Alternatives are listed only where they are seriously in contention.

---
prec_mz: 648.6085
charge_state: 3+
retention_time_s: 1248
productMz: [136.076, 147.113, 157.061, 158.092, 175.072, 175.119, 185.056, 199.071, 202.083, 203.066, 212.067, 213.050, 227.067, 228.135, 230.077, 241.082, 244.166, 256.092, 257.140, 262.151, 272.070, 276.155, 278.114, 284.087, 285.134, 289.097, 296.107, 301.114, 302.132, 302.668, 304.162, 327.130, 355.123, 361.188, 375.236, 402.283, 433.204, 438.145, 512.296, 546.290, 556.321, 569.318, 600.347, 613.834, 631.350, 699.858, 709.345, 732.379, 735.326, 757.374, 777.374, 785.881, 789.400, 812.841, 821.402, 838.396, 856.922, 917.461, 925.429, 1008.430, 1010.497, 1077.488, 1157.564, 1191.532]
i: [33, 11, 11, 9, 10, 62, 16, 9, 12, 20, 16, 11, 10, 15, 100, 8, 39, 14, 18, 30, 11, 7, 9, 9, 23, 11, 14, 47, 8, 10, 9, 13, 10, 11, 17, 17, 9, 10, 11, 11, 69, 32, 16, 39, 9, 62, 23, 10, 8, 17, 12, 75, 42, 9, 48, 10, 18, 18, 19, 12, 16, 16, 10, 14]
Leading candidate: SDVQC(cam)YNC(cam)QGYGHISR 0.99
Mods: carbamidomethylation on C5 and carbamidomethylation on C8
Monoisotopic mass: 1942.8050 Da
Bond coverage: 12 of 15
Observed mass: 1942.804 Da
Identified fragments: y1 (175.119), y7 (789.400), immonium Y (136.076), y5 (569.318), y2 (262.151), b2 (203.066), y8 (917.461), y3 (375.236), b2-H2O (185.056), y9 (1077.488), y10 (1191.532), y4 (512.296), y6 (732.379), internal C(cam)YN (438.145), a2 (175.072), y13-H2O 2+ (812.841), internal GYG (278.114), y1-NH3 (158.092), b3 (302.132), y5-H2O 2+ (276.155)

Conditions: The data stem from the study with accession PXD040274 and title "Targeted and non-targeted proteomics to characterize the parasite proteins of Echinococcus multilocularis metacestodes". The sample is from Echinococcus multilocularis. Sample details: material: metacestode vesicle tissue; method: nanoLC C18, Q Exactive, data-dependent label-free. Proteins were cut into peptides with trypsin. Fragment ions were generated by HCD.